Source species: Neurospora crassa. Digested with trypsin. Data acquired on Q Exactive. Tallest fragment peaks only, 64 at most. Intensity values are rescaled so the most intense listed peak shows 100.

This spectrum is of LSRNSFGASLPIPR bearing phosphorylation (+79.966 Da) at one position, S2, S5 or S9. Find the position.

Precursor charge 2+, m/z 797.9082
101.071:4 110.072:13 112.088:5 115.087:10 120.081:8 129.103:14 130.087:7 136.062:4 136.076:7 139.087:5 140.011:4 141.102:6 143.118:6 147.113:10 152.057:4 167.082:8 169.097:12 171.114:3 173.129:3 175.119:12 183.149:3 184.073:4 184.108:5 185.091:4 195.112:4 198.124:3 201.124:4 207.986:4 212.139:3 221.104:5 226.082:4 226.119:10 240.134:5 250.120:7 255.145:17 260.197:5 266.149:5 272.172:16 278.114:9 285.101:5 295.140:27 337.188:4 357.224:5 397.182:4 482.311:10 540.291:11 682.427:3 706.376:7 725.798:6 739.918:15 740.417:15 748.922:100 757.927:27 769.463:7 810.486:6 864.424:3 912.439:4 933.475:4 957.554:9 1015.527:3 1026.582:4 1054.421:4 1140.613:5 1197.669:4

Take b2 at 201.124 and b3 at 357.224: this evidence fits S5 and not S2. ion(s): y6 at 682.427, y8 at 810.486 and y9 at 957.554 | fits: S5 | does not fit: S9. S5 is the site: LSRNS[Phospho]FGASLPIPR.

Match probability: 99%
Peaks accounted for:
175.119	y1
272.172	y2
482.311	y4
682.427	y6
810.486	y8
957.554	y9
201.124	b2
357.224	b3
255.145	y2-NH3
1026.582	y10-H3PO4
1140.613	y11-H3PO4
540.291	b5-H3PO4
1015.527	b10-H3PO4
173.129	a2
748.922	precursor-H3PO4 2+
112.088	R-NH3 immonium
120.081	F immonium